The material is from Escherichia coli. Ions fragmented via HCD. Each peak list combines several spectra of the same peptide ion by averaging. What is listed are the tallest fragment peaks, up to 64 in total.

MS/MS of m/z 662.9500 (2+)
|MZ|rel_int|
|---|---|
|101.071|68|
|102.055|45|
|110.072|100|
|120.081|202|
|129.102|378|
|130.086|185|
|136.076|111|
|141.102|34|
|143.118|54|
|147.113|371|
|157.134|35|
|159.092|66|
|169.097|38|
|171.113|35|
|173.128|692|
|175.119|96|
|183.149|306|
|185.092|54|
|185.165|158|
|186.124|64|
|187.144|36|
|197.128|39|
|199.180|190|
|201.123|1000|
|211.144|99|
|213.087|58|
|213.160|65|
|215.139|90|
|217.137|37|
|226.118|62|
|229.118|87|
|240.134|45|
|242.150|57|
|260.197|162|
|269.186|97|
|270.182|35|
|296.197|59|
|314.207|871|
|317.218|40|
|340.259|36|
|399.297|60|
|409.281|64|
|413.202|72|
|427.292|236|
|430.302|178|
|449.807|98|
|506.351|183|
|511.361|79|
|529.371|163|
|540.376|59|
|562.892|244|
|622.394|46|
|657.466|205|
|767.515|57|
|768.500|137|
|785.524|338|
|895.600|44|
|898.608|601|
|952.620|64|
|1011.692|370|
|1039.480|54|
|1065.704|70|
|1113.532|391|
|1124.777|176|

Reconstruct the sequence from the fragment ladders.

Charge 2+ and m/z 662.9500 put the neutral mass of the precursor at 1323.885 Da.

Start at 19.018 (water plus a proton) and follow the y series from the C-terminus:
y1 147.113: +128.095 = K
y2 260.197: +113.084 = L/I
y4 430.302: +170.105 = a gap, perhaps A + V, or G + L/I
y5 529.371: +99.069 = V
y6 657.466: +128.095 = K
y7 785.524: +128.058 = Q
y8 898.608: +113.084 = L/I
y9 1011.692: +113.084 = L/I
y10 1124.777: +113.085 = L/I
From the final y ion to the whole peptide (MH+): 200.12 = a gap, perhaps L/I + S, or T + V

b ladder as read from the N-terminus, with a proton (1.007) as the base:
b2 201.123: +200.116 = a gap, perhaps L/I + S, or T + V
b3 314.207: +113.084 = L/I
b4 427.292: +113.085 = L/I
b5 540.376: +113.084 = L/I
b? 895.600: +355.224 = an open gap
b? 952.620: +57.020 = G
b? 1065.704: +113.084 = L/I
Remainder from the last b ion to MH+ minus water: 241.18 = a gap, perhaps K + L/I

So far the sequence reads [gap 200.116]LLLQKVGLLK, with masses in place of the unread parts. L stands for leucine or isoleucine, which have the same mass.

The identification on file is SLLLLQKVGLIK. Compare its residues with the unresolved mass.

Gap 200.116 -> SL (200.116)
The whole peptide comes to 1323.885 Da, against 1323.885 measured.

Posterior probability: 99%
Peak labels:
101.071  Q immonium
129.102  y1-H2O
130.086  y1-NH3
143.118  GL-CO internal
147.113  y1
171.113  GL internal
173.128  a2
201.123  b2
242.150  LQ internal
260.197  y2
270.182  VGL internal
296.197  b3-H2O
314.207  b3
340.259  LLL internal
399.297  a4
409.281  b4-H2O
427.292  b4
430.302  y4
449.807  y8 2+
506.351  y9 2+
529.371  y5
540.376  b5
562.892  y10 2+
657.466  y6
768.500  y7-NH3
785.524  y7
895.600  b8
898.608  y8
952.620  b9
1011.692  y9
1065.704  b10
1124.777  y10